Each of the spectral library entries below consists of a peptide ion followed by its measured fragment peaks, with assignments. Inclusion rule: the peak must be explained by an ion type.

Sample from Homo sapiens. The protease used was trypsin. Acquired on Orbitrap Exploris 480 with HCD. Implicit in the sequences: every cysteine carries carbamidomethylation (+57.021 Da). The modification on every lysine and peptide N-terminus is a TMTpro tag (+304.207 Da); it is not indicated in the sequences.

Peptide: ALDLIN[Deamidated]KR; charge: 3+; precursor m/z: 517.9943
112.087: 5 imm(R-NH3), 158.092: 7 y1-NH3, 175.119: 37 y1,
304.214: 100 y2++, 348.256: 5 a1, 376.251: 20 b1,
474.810: 35 y5++, 489.334: 11 b2, 590.395: 6 y2-NH3,
604.361: 73 b3, 607.419: 15 y2, 705.420: 14 y3-NH3,
717.446: 26 b4, 722.446: 5 y3, 830.530: 8 b5,
945.556: 31 b6, 1063.644: 6 y6, 1176.724: 6 y7
Probability correct: 0.99

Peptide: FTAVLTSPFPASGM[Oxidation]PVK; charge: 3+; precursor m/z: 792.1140
120.081: 24 imm(F), 141.102: 8 int(PA-CO), 169.097: 10 int(PA),
169.133: 9 int(PV-CO), 197.128: 7 int(PV), 217.133: 16 int(PF-CO),
245.128: 11 int(PF), 256.129: 8 int(PAS), 305.214: 18 cleaved tag,
313.150: 7 int(PASG), 324.224: 11 y3++, 451.319: 61 y1,
452.282: 11 b1, 460.185: 12 int(PASGM[Oxidation]), 521.814: 10 y8-CH4SO++,
550.388: 10 y2, 553.331: 10 b2, 553.813: 25 y8++,
624.366: 44 b3, 647.440: 100 y3, 695.441: 8 a4,
723.435: 84 b4, 730.477: 4 y4-CH4SO, 787.497: 9 y5-CH4SO,
794.475: 4 y4, 836.518: 40 b5, 851.494: 7 y5,
874.530: 9 y6-CH4SO, 919.556: 12 b6-H2O, 937.566: 18 b6,
945.568: 6 y7-CH4SO, 1006.588: 27 b7-H2O, 1024.599: 14 b7,
1042.620: 16 y8-CH4SO, 1106.619: 9 y8, 1240.723: 5 a9,
1268.719: 9 b9
Probability correct: 0.99